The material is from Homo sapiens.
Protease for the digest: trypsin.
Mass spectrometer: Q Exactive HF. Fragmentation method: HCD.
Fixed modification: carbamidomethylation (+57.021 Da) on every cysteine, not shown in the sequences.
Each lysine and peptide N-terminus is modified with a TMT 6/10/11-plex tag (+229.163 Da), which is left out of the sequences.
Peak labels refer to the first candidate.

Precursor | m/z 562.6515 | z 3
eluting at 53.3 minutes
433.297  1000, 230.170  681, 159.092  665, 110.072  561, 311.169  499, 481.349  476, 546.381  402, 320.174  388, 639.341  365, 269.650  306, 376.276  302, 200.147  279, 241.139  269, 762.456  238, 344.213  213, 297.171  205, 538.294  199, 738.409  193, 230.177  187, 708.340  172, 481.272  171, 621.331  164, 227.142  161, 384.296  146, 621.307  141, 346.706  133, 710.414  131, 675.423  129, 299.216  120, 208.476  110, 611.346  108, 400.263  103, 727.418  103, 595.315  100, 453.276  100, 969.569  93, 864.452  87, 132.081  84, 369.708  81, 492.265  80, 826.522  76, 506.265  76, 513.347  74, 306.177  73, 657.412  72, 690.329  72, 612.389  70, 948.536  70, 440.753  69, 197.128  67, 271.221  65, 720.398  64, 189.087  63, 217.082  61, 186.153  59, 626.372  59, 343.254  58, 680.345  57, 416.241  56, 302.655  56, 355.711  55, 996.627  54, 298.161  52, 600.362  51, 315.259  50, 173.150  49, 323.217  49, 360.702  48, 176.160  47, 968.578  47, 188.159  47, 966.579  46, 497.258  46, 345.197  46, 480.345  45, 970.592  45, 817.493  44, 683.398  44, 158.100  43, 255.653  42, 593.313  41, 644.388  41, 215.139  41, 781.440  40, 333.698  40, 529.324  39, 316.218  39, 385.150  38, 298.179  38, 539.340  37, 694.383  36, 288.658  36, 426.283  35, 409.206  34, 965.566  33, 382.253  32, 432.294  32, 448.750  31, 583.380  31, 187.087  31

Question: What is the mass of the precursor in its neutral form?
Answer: The m/z less the proton mass (1.00728), all multiplied by 3, is 1684.933 Da.

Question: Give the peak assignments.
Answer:
376.276,y1 +K
433.297,y2 +G
546.381,y3 +I
675.423,y4 +E
762.456,y5 +S
948.536,y6 +W
344.213,b1 +N
481.272,b2 +H
241.139,b2++
538.294,b3 +G
269.650,b3++
639.341,b4 +T
320.174,b4++
738.409,b5 +V
369.708,b5++
506.265,b7++ +WS
657.412,y4-H2O
621.331,b4-H2O
311.169,b4-H2O++
720.398,b5-H2O
360.702,b5-H2O++
497.258,b7-H2O++
316.218,a1
453.276,a2
611.346,a4
710.414,a5
189.087,internal SE-CO
217.082,internal SE
110.072,immonium H
159.092,immonium W
230.170,tag ion

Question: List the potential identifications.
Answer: NHGTVWSEIGK, probability 0.99